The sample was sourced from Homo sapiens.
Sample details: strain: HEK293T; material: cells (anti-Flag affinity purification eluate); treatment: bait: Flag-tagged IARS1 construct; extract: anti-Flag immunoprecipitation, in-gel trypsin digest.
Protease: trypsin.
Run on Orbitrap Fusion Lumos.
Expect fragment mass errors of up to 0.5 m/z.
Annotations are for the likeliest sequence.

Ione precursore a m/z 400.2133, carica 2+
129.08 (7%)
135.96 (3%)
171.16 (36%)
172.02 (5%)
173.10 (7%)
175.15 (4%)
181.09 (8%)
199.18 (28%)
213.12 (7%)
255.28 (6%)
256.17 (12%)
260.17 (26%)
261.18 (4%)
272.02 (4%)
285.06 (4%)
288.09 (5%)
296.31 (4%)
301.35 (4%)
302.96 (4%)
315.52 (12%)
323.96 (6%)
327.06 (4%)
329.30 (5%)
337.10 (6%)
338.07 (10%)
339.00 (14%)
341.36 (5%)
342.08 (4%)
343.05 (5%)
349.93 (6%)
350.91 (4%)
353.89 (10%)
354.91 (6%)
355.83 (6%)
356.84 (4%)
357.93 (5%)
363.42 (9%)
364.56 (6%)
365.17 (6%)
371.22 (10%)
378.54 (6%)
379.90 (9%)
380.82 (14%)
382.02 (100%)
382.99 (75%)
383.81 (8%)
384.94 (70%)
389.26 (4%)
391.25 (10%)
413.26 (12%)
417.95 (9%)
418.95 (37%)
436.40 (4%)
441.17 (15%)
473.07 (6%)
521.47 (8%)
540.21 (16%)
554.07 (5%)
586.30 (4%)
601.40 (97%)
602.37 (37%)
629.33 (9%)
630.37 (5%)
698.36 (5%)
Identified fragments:
  129.08 y1-H2O
  171.16 a2
  181.09 b2-H2O
  199.18 b2
  260.17 y2
  296.31 b3
  371.22 y3-H2O
  389.26 y3
  391.25 p-H2O^2
  540.21 b5
  601.40 y5
  602.37 y5 iso1
  698.36 y6
Possible peptides:
#1 TPPDEIK (confidence 95%)
Monoisotopic mass: 798.4123 Da
Error: -0.4 ppm
From protein: SCY1-like protein 2 (SCYL2, Q6P3W7)
Residues: 440-446
Organism: Homo sapiens
Neutral mass: 798.412 Da
Residues whose order the peaks leave open: I6-K7